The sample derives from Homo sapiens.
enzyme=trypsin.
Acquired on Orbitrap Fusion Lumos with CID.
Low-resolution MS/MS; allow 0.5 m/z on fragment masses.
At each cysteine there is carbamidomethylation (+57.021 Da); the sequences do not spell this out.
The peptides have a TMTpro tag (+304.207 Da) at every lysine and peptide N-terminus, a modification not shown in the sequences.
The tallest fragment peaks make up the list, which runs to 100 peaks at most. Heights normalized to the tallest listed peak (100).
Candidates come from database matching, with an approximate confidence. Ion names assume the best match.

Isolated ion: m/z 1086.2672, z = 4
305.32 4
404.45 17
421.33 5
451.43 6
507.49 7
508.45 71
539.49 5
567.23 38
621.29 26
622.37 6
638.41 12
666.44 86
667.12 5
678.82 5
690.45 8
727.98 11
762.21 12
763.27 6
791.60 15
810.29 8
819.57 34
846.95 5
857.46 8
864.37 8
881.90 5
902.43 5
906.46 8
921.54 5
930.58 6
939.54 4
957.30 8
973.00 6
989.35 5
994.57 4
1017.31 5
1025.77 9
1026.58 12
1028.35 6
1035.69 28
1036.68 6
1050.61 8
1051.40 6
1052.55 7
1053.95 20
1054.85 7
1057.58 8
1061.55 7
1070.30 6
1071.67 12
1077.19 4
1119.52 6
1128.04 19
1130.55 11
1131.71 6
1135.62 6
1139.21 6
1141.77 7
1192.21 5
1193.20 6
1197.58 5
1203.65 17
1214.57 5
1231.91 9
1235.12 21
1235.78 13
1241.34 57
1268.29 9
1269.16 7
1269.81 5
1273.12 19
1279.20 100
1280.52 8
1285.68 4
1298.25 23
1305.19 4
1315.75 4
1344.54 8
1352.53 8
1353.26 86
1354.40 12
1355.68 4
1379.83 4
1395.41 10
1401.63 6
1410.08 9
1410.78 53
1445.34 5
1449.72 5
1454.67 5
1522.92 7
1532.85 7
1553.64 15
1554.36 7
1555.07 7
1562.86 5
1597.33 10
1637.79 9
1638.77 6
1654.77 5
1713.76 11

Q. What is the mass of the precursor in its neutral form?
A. 4341.040 Da, i.e. (m/z − 1.00728) × 4.

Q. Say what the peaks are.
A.
b17++ 1353.26
y2+ 508.45
b18++ 1410.78
y12++ 819.57
y13++ 1035.69
y3+ 621.29
b16-H2O++ 1128.04
b1+ 404.45
y5+ 791.60
b10+ 1553.64
b15-H2O++ 1071.67
y11++ 762.21
b9++ 727.98
b11+ 1713.76
b21++ 1597.33
y19++ 1395.41
y21+++ 1025.77
y12+ 1637.79
b17-H2O++ or b17-NH3++ 1344.54
y6+ 906.46
b11++ 857.46
b4+ 690.45
b20++ 1532.85
y11+ 1522.92
y1+ 451.43
y3+ isotope 622.37
y16++ 1193.20
y15++ 1135.62
y12+ isotope 1638.77
b9+ 1454.67
b22++ 1654.77

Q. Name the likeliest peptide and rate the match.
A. VTGQCCEEWVCDEDSIKDPM[Oxidation]EDQDGLLGK - 0.99